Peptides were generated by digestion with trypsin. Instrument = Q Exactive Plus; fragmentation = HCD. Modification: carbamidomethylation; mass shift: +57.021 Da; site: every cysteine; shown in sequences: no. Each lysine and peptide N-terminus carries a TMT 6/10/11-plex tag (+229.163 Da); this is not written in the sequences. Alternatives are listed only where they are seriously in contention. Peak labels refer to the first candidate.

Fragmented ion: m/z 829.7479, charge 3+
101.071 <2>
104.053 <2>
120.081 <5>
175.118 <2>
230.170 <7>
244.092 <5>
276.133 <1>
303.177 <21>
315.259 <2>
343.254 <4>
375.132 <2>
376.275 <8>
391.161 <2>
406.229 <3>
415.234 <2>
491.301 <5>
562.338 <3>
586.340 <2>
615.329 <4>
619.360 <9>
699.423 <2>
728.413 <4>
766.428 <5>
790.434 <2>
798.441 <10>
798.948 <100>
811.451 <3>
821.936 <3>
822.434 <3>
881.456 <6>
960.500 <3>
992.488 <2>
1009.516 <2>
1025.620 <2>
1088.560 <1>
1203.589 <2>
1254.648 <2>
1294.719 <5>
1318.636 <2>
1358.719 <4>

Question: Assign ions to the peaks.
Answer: y1 +K 376.275, y2 +D 491.301, y3 +A 562.338, y4 +G 619.360, y5 +F 766.428, y6 +D 881.456, y7 +Q 1009.516, b4 615.329, b5 +L 728.413, b7 +TM 960.500, b8 +Q 1088.560, b9 +D 1203.589, y7-NH3 992.488, b6-H2O 811.451, internal-DAG 244.092, internal-AGF 276.133, internal-MQD 375.132, internal-FQD 391.161, imm Q 101.071, imm M 104.053, imm F 120.081, whole tag 230.170

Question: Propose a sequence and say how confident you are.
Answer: GDVNLTMQDAGFQDFGADK 0.99

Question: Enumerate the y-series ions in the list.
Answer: y1, y2, y3, y4, y5, y6 and y7.

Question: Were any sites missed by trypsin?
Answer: No missed sites.

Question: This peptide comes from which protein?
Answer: Translocation and assembly module TamB C-terminal domain-containing protein (E8L03_14915, A0ABX6NHN5), residues 408 to 426 (shared; other genes: 1).

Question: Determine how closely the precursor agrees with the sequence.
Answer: Compared with the calculated m/z (829.7457), the error amounts to +2.6 ppm.